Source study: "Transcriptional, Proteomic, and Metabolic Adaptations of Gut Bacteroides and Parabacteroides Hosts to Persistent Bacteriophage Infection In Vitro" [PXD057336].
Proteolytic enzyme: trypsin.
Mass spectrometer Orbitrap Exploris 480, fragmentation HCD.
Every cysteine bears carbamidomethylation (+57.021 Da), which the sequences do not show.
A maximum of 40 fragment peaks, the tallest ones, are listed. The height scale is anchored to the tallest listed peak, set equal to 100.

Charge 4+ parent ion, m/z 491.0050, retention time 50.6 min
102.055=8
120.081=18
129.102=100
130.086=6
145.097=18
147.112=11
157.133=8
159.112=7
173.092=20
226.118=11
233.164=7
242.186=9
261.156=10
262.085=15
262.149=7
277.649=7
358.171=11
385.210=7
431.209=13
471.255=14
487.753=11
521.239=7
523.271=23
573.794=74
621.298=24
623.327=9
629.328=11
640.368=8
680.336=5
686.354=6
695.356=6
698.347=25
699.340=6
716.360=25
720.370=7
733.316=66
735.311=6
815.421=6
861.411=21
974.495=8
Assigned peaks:
m/z 147.112: y(1)
m/z 261.156: y(2)
m/z 521.239: y(4)
m/z 733.316: y(6)
m/z 861.411: y(7)
m/z 431.209: y(7) 2+
m/z 974.495: y(8)
m/z 487.753: y(8) 2+
m/z 523.271: y(9) 2+
m/z 573.794: y(10) 2+
m/z 623.327: y(11) 2+
m/z 695.356: y(13) 2+
m/z 358.171: b(3)
m/z 471.255: b(4)
m/z 629.328: b(6)
m/z 716.360: b(7)
m/z 815.421: b(8)
m/z 129.102: y(1)-H2O
m/z 130.086: y(1)-NH3
m/z 686.354: y(13)-H2O 2+
m/z 226.118: b(2)-NH3
m/z 277.649: b(5)-H2O 2+
m/z 698.347: b(7)-H2O
m/z 145.097: TA-CO internal
m/z 173.092: TA internal
m/z 242.186: IK internal
m/z 102.055: imm. E
Peptide: KNDLTGSVTAIKPDEMNK
How sure: 99%
Mods: none
Precursor mass error: -1.3 ppm
Matched intensity: 81%
Backbone bonds with an ion: 13 of 17
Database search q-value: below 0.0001
Order taken from the database: K1-D3, P13-D14, E15-M16